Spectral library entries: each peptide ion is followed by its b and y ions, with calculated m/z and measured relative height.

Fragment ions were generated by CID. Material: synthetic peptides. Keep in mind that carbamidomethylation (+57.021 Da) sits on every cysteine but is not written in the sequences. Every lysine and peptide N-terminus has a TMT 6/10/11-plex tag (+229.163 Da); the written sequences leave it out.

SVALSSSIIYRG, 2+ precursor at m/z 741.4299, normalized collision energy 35
232.140 2 y2
317.202 44 b1
395.204 7 y3
398.222 10 y7++
416.271 56 b2
487.308 78 b3
498.280 6 y9++
508.288 14 y4
533.798 5 y10++
583.332 6 y11++
600.392 60 b4
621.372 11 y5
687.424 43 b5
703.914 100 b11++
708.404 28 y6
774.456 10 b6
795.436 27 y7
861.488 30 b7
882.468 75 y8
974.572 30 b8
995.552 57 y9
1066.589 79 y10
1087.656 38 b9
1165.658 38 y11
1250.719 7 b10

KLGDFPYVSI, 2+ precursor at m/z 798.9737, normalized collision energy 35
510.318 14 b5++
558.845 15 b6++
578.318 6 y5
587.428 4 b1
640.376 100 b7++
689.910 92 b8++
700.512 2 b2
725.387 21 y6
733.426 48 b9++
757.534 1 b3
872.561 42 b4
1019.629 20 b5
1279.745 3 b7
1378.813 2 b8

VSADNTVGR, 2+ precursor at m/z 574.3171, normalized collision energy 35
175.119 4 y1
232.140 2 y2
329.239 16 b1
331.209 3 y3
416.271 7 b2
432.257 3 y4
487.308 7 b3
546.299 100 y5
602.335 96 b4
661.326 4 y6
716.378 9 b5
732.363 6 y7
817.425 17 b6
819.396 39 y8
916.494 12 b7
973.515 13 b8

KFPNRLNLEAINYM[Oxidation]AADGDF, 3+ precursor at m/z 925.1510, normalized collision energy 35
453.162 3 y4
524.199 5 y5
551.350 5 b5++
587.428 7 b1
595.236 7 y6
607.892 5 b6++
664.914 8 b7++
721.456 24 b8++
734.497 3 b2
742.271 10 y7
785.977 90 b9++
821.496 59 b10++
831.549 22 b3
878.038 100 b11++
905.335 10 y8
935.059 53 b12++
945.592 2 b4
1016.591 63 b13++
1019.378 7 y9
1020.478 5 y18++
1090.109 36 b14++
1094.012 15 y19++
1125.627 41 b15++
1132.462 3 y10
1161.146 39 b16++
1214.777 2 b6
1218.659 14 b17++
1247.170 7 b18++
1304.683 10 b19++

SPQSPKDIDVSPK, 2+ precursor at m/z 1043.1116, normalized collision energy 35
317.202 1 b1
376.276 18 y1
444.274 3 y6++
473.328 60 y2
542.314 11 b3
560.361 14 y3
599.845 12 b7++
629.346 15 b4
656.387 5 b8++
659.429 74 y4
680.416 5 y8++
713.901 28 b9++
726.398 4 b5
728.942 14 y9++
763.435 18 b10++
772.458 16 y10++
774.456 11 y5
806.951 4 b11++
836.488 4 y11++
855.477 6 b12++
885.014 100 y12++
887.540 67 y6
1002.567 22 y7
1198.683 56 b7
1311.767 7 b8
1359.825 2 y8
1426.794 77 b9
1456.878 27 y9
1525.863 25 b10
1543.910 5 y10
1612.895 18 b11
1709.947 1 b12
1769.021 11 y12

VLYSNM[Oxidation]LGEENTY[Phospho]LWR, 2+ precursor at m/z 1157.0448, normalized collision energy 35
329.239 24 b1
361.198 13 y2
442.323 55 b2
474.282 26 y3
605.386 52 b3
624.258 5 y9++
692.418 40 b4
717.312 40 y4
754.318 9 y11++
806.461 51 b5
811.339 10 y12++
818.360 26 y5
854.855 50 y13++
932.403 56 y6
936.387 14 y14++
953.496 52 b6
992.929 20 y15++
1061.445 39 y7
1066.580 93 b7
1123.602 66 b8
1190.488 15 y8
1247.509 100 y9
1252.645 57 b9
1360.593 80 y10
1381.687 50 b10
1495.730 30 b11
1507.629 20 y11
1596.778 18 b12
1621.672 16 y12
1708.704 36 y13
1839.807 20 b13
1871.767 32 y14
1952.891 12 b14
1984.851 32 y15

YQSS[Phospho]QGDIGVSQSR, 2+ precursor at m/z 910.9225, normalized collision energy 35
373.711 2 y7++
390.210 2 y3
393.234 10 b1
431.225 1 y8++
477.242 12 y4
521.292 15 b2
576.310 5 y5
607.264 2 y11++
608.324 8 b3
633.331 27 y6
650.780 4 y12++
714.809 3 y13++
746.416 100 y7
775.323 3 b4
903.381 2 b5
918.464 9 y9
960.403 10 b6
1046.522 23 y10
1075.429 37 b7
1188.514 13 b8
1213.521 2 y11
1245.535 2 b9
1300.553 3 y12
1344.603 9 b10
1428.611 3 y13
1559.694 2 b12
1646.726 7 b13

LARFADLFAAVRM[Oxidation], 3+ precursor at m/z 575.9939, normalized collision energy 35
285.700 3 b3++
322.154 2 y2
343.254 2 b1
359.234 1 b4++
394.753 2 b5++
414.291 1 b2
421.223 1 y3
452.266 100 b6++
469.742 1 y8++
492.260 2 y4
505.260 5 y9++
508.808 6 b7++
563.297 5 y5
582.342 3 b8++
617.861 8 b9++
653.379 14 b10++
692.364 4 y12++
702.914 7 b11++
710.365 4 y6
717.461 2 b4
823.449 21 y7